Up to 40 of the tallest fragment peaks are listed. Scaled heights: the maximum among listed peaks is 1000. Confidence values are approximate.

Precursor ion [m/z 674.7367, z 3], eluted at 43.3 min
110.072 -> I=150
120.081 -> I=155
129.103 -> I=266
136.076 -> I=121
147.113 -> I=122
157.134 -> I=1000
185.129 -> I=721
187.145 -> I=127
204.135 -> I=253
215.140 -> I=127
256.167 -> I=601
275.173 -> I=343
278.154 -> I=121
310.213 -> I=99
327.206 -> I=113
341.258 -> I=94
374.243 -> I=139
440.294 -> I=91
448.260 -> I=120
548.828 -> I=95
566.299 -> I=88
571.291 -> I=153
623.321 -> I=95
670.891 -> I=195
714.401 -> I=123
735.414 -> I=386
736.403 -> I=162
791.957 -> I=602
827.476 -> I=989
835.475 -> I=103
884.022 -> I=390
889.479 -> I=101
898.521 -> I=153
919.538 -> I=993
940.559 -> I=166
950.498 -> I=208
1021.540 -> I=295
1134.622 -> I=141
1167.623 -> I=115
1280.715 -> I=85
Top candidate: AIALALEMLRPGDALLVAGK [near certain]
Modifications: none
Elemental formula: C91H160N24O25S
Mass error: +8.7 ppm
Explained intensity: 71%
Backbone bonds with an ion: 12 of 19
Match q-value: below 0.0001
Measured neutral mass: 2021.188 Da
Order taken from the database: A1-I2, M8-L9, P11-L16
Assigned peaks:
a2	157.13
y18 2+	919.54
y16 2+	827.48
b2	185.13
y15 2+	791.96
b3	256.17
y17 2+	884.02
y14 2+	735.41
y3	275.17
y1-H2O	129.10
y2	204.14
y13 2+	670.89
y10	940.56
y4	374.24
y1	147.11
y11 2+	548.83
b5	440.29
Likely interfering peptide: LTIADVLNFSQK/2 at m/z 674.88, with b2 215.14, y5 623.32, y6 736.40, y7 835.48, y8 950.50, y9 1021.54, y10 1134.62

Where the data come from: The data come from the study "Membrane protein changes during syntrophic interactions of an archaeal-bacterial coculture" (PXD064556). The study covers Nitratidesulfovibrio vulgaris str. Hildenborough and Methanococcus maripaludis S2. Sample details: material: whole cells; medium: CCMA medium, anaerobic, 37 °C; time: stationary phase. The sample was digested using trypsin. Instrument used: Orbitrap Exploris 480. Fragmentation used: HCD.